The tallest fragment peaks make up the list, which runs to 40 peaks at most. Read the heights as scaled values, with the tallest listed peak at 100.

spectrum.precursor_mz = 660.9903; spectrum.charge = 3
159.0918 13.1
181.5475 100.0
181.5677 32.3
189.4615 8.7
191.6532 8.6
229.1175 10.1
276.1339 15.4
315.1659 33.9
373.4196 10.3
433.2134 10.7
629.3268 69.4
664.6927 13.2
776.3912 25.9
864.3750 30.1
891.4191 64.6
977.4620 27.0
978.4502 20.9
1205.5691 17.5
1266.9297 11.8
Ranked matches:
1. SPLNSYSDLIDFPEVER (prob. 90%)
Formula: C88H133N21O31
Calculated mass: 1979.9476 Da
Precursor mass error: +0.7 ppm
Intensity explained: 53%
Bonds covered: 5 of 16
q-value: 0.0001
Neutral mass: 1979.949 Da
Residues the ladder does not order: S1-D8, P13-R17
Peak labels:
- internal DL, 229.1175
- y5 2+, 315.1659
- y5, 629.3268
- y6, 776.3912
- b8, 864.3750
- y7, 891.4191
- b9, 977.4620
- b11, 1205.5691

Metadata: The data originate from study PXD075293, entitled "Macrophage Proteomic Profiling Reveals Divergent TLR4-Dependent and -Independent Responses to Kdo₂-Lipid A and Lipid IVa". Species: Mus musculus. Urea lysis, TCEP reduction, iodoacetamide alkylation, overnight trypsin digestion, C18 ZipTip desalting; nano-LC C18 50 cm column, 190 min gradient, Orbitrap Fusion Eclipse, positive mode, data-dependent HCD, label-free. Conditions of this sample: strain: immortalized bone-marrow-derived macrophages (iBMDM); material: cells; genotype: wild type; treatment: Pam3CSK4 priming then transfected Kdo2-lipid A (double stimulation); time: 6 h priming then 24 h transfection. Enzyme: trypsin. Peptides were fragmented with HCD.